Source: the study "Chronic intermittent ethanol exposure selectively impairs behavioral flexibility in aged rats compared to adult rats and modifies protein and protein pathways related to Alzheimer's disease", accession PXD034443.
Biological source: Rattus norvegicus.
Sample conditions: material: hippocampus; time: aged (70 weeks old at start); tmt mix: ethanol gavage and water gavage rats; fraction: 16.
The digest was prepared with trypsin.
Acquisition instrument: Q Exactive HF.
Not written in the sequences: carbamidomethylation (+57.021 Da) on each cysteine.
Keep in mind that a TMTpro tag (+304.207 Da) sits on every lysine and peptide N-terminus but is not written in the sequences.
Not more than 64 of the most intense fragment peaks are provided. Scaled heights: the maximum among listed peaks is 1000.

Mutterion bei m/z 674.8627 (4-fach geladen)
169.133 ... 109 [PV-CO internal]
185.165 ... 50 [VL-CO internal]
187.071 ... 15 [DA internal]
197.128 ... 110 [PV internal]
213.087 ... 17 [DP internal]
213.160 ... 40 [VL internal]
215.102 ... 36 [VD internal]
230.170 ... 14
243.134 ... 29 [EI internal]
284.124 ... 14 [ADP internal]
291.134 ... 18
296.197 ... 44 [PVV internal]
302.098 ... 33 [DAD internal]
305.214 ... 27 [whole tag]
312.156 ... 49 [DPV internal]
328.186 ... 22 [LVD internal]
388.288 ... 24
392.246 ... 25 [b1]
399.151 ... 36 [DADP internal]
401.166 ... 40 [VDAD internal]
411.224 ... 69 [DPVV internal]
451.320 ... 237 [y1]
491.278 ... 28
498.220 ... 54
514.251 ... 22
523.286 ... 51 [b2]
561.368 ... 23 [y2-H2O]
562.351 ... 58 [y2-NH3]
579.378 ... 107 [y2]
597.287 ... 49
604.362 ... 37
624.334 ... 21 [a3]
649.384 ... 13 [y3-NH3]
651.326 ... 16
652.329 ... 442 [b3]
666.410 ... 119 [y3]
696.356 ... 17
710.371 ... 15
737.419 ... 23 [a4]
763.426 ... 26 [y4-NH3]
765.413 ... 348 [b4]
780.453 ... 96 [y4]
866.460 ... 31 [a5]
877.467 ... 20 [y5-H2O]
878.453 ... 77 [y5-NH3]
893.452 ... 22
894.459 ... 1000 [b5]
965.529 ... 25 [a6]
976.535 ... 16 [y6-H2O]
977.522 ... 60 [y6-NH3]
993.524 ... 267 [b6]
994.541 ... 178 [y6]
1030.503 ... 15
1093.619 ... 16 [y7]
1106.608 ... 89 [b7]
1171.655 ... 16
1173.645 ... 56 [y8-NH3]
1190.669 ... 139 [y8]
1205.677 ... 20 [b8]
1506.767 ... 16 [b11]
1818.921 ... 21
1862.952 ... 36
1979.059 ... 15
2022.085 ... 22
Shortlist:
1. SMEIEVLVDADPVVDNSQK, secure, 99%
Modified residues: only the fixed ones | Formula: C104[13C]14H196N24[15N]4O40S | Monoisotopic mass: 2695.4235 Da | Error: -0.7 ppm | Intensity explained: 91% | Backbone bonds with an ion: 15 of 18 | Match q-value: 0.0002 | Protein match: Cytosolic acyl coenzyme A thioester hydrolase (Acot7, Q64559) | Stretches of unproven order: D9-D11, V14-D15